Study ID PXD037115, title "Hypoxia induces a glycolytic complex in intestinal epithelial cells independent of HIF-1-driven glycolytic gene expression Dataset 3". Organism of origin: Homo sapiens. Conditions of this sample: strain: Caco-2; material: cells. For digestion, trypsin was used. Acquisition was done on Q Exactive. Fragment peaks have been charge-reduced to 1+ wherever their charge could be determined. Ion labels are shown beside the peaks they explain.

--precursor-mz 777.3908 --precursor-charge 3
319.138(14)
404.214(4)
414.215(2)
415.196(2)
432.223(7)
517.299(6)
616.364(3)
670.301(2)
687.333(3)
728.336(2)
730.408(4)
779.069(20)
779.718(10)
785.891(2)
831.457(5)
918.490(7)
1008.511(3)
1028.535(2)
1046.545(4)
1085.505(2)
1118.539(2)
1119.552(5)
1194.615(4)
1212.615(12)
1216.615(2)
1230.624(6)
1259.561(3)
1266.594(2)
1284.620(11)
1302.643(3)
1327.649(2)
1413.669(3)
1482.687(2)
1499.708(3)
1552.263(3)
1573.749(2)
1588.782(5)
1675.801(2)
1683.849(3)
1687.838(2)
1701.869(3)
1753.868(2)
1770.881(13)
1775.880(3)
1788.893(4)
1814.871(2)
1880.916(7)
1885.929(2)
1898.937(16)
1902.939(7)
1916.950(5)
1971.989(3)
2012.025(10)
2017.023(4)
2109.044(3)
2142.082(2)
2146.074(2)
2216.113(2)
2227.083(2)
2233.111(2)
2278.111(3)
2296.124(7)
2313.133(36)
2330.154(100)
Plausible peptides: no peptide assigned